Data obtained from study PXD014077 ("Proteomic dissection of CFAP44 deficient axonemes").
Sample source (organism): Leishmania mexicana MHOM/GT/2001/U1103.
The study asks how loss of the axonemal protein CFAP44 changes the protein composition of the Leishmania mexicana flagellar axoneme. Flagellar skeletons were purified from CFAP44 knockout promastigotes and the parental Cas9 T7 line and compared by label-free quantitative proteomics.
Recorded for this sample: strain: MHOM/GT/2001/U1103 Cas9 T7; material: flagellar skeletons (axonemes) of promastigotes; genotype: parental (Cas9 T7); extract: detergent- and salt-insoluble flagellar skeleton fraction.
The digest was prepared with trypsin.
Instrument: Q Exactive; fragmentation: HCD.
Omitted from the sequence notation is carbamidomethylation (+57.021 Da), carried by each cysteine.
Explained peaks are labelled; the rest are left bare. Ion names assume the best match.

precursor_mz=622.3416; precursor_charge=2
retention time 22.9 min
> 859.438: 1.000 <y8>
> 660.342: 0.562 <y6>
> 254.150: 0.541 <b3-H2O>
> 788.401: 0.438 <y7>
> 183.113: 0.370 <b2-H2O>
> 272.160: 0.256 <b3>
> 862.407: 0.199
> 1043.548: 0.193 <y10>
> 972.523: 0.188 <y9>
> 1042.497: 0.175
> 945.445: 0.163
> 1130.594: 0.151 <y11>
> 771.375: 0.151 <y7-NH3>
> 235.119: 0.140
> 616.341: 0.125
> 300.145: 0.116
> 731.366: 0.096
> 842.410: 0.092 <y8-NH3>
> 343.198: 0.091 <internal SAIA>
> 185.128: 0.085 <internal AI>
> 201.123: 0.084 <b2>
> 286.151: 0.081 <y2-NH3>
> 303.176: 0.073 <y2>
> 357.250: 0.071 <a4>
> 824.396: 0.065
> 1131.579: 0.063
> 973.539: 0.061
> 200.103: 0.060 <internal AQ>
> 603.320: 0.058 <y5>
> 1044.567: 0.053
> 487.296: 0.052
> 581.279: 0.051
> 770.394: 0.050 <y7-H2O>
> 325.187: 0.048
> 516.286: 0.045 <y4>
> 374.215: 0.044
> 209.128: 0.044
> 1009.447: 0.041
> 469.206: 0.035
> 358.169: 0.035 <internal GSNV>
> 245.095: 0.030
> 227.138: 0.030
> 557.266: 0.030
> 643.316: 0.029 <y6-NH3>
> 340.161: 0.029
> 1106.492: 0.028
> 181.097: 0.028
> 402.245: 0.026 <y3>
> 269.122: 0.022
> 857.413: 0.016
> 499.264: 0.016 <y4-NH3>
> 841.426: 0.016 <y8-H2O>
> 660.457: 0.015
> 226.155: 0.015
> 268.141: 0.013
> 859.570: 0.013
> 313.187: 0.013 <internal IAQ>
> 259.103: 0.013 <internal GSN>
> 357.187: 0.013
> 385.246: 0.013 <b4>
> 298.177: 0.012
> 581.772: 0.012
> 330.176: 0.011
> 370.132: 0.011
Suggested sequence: ISAIAQGSNVQR, secure, 99%
Theoretical neutral mass: 1242.6680 Da
Precursor error: +0.5 ppm
Bond coverage: 10 of 11
From protein: Uncharacterized protein (LMXM_07_0960, E9ALB3)
Location: 770-781
Precursor neutral mass: 1242.669 Da
Apparently also in the isolation window: HPM(ox)MDELAQR (2+), giving b2 (235.119), y3 (374.215), y4 (487.296), y5 (616.341), y6 (731.366), y7 (862.407), y8 (1009.447), y9 (1106.492)